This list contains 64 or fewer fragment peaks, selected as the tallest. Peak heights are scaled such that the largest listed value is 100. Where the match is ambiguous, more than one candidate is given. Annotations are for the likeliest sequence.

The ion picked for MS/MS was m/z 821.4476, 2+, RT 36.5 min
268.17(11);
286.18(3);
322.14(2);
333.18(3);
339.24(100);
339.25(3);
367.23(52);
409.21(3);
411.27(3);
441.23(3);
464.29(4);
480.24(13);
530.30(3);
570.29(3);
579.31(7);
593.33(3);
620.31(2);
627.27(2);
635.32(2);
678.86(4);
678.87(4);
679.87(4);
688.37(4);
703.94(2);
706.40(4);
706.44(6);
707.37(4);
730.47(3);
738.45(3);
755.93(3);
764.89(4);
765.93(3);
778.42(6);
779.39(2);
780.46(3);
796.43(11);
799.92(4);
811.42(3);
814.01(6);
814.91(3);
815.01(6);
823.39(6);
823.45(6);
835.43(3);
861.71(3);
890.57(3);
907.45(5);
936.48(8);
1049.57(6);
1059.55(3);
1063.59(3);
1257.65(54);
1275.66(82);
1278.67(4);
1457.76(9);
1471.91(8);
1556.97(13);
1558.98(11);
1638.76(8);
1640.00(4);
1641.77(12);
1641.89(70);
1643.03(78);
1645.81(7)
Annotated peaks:
mz,ion
268.17,b3-H2O
286.18,b3
333.18,y3
367.23,b4-H2O
409.21,y7-H2O²⁺
464.29,b5-H2O
480.24,y4
579.31,y5
593.33,b6
620.31,y11-H2O²⁺
678.86,y12²⁺
706.40,b7
707.37,y6
835.43,y7
936.48,y8
1049.57,y9
1063.59,b10
1257.65,y11
1457.76,y13
1641.89,precursor
First choice: ALTVPE(-18.01)LTQQVFDAK [likely, 65%] or ALT(-18.01)VPELTQQVFDAK [long shot, 5%] or none of these [long shot, 30%]
Precursor neutral mass: 1640.881 Da

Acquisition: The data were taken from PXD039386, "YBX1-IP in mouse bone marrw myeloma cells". The sample was prepared from Mus musculus. Cell lysis, YBX1 immunoprecipitation, SDS-PAGE, in-gel reduction (DTT), alkylation (iodoacetamide) and trypsin digestion, peptide extraction with acetonitrile/formic acid; LC-MS/MS on Q Exactive HF. Sample conditions: material: bone marrow myeloma cells; treatment: immunoprecipitation with anti-YBX1 antibody; extract: YBX1 immunoprecipitate, in-gel trypsin digest. The protein sample was treated with trypsin for digestion. Instrument = Q Exactive HF; fragmentation = CID.